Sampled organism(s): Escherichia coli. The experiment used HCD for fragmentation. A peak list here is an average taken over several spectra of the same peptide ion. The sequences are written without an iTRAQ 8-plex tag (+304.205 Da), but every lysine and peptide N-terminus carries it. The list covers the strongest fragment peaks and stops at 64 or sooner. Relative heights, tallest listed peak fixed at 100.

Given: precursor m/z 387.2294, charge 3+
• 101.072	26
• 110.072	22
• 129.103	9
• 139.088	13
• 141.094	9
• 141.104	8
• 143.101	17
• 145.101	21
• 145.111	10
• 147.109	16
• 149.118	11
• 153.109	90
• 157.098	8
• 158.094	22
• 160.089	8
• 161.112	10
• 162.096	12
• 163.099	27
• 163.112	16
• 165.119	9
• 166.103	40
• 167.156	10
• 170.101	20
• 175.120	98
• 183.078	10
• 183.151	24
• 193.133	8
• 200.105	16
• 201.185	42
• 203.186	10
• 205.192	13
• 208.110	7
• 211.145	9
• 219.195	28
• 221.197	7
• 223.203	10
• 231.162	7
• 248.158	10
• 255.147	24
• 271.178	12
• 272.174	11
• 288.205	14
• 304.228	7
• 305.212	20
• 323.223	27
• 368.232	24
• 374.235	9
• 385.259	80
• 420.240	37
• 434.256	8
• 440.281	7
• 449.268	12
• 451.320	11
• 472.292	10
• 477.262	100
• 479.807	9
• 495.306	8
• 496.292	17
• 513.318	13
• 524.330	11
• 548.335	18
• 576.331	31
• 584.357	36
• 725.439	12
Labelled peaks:
| m/z | ion |
|---|---|
| 175.120 | y1 |
| 288.205 | y2 |
| 385.259 | y3 |
| 193.133 | y3^2+ |
| 513.318 | y4 |
| 584.357 | y5 |
| 420.240 | b1 |
| 477.262 | b2 |
| 576.331 | b3 |
| 158.094 | y1-NH3 |
| 271.178 | y2-NH3 |
| 368.232 | y3-NH3 |
| 495.306 | y4-H2O |
| 496.292 | y4-NH3 |
| 449.268 | a2 |
| 548.335 | a3 |
| 129.103 | int. GV-CO |
| 157.098 | int. GV |
| 183.151 | int. PL-CO |
| 200.105 | int. AQ |
| 211.145 | int. PL |
| 101.072 | imm Q |
| 305.212 | intact tag |
Best hit: N[+0.9840]GVAQPLR [near certain]
Modifications: deamidation on N1
Chemical formula: C43[13C]7H86N15[15N]O15
Intensity explained: 49%
Bonds covered: 7 of 7
Source protein: Maltodextrin phosphorylase (malP, P00490)
Species: Escherichia coli